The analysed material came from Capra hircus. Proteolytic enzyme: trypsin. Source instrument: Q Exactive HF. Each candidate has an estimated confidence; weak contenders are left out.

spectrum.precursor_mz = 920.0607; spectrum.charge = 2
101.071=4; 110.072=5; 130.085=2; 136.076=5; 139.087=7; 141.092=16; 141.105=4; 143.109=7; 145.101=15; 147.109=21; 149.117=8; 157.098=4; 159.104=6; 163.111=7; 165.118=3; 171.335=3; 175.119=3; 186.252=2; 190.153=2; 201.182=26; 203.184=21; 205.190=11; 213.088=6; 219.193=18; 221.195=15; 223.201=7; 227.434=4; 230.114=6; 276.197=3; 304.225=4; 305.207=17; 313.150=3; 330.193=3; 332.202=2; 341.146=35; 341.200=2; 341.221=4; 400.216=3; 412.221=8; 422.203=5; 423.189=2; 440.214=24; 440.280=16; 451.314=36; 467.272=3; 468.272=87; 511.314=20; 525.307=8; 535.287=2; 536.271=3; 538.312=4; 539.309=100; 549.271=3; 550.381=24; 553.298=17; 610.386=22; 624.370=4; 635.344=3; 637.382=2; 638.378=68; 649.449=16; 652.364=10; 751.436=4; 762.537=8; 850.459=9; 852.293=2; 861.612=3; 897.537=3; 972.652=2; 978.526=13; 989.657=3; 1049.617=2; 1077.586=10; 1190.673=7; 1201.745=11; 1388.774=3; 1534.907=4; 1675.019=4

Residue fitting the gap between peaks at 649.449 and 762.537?
Subtraction gives 113.088, which matches the residue mass of leucine or isoleucine (L/I) (113.084).

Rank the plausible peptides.
(itraq8)-YAVPDQVLVVK(itraq8) 0.99

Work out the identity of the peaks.
* 101.07 = immonium Q
* 136.08 = immonium Y
* 213.09 = internal PD
* 341.15 = internal PDQ
* 440.21 = internal VPDQ
* 440.28 = a_1
* 451.31 = y_1
* 468.27 = b_1
* 511.31 = a_2
* 539.31 = b_2
* 550.38 = y_2
* 553.30 = internal PDQVL
* 610.39 = a_3
* 638.38 = b_3
* 649.45 = y_3
* 652.36 = internal PDQVLV
* 762.54 = y_4
* 850.46 = b_5
* 861.61 = y_5
* 972.65 = y_6-NH3
* 978.53 = b_6
* 989.66 = y_6
* 1077.59 = b_7
* 1190.67 = b_8
* 1201.75 = y_8